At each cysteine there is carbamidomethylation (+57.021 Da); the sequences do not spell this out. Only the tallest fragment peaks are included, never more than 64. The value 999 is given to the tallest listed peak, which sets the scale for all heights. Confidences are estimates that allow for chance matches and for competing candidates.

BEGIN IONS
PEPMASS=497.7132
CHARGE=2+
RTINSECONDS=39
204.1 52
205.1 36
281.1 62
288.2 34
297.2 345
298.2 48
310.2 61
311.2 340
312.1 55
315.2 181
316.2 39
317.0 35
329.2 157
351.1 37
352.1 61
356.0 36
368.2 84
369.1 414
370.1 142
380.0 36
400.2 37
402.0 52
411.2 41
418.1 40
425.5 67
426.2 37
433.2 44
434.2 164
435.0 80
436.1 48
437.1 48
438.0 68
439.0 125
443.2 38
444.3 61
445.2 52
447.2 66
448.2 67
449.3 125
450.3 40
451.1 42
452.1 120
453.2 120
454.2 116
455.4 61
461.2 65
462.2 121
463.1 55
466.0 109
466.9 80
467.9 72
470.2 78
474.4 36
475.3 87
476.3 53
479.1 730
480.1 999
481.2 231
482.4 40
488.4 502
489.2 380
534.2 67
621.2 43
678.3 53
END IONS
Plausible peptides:
1. SGDGGSSGSGAR (firm, 99%)
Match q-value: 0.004
Protein's organism: Mus musculus
Annotation:
311.2	y7++
356.0	b5-H2O
368.2	y9++
443.2	b6-H2O
447.2	y5
461.2	b6
488.4	p-H2O++
534.2	y6
678.3	y8

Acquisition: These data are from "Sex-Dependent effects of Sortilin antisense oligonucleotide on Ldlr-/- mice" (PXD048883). The sample was taken from Mus musculus. Recorded for this sample: material: aortic arch; genotype: Ldlr knockout; medium: high-fat diet; time: 15 weeks of treatment; treatment: control antisense oligonucleotide (ASO-CT). enzyme=trypsin. Tandem mass spectra were obtained on Orbitrap Fusion Lumos by means of CID fragmentation. The fragment scans are low resolution (about ±0.5 m/z).